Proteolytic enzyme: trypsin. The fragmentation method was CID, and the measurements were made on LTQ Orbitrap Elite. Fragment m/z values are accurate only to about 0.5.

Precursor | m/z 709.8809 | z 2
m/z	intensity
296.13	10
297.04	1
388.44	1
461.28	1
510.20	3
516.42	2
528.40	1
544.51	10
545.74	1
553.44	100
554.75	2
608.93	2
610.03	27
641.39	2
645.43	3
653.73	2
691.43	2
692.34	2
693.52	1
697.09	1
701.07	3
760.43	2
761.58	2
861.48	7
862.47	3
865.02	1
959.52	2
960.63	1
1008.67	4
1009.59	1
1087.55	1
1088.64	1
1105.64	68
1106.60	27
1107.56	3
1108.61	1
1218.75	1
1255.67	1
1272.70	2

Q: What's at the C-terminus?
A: K, that is, lysine.

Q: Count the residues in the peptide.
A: A total of 12 residues.

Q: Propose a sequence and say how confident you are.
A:
1) ISIPFTDEQLQK, almost certain

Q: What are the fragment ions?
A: {"y4": 516.42, "y5 +E": 645.43, "y6 +D": 760.43, "y7 +T": 861.48, "y8 +F": 1008.67, "y9 +P": 1105.64, "y9++": 553.44, "y10++ +I": 610.03, "b11": 1272.70, "y9-H2O++": 544.51, "b3-H2O": 296.13, "b6-H2O": 641.39, "precursor-H2O++": 701.07, "y7 iso1": 862.47, "y8 iso1": 1009.59, "y9 iso1": 1106.60}

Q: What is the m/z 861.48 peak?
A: m/z 861.48 represents y7, namely the last 7 residues (TDEQLQK), charge 1+.

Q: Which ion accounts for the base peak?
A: m/z 553.44, ion y9++, the last 9 residues (PFTDEQLQK), charge 2+.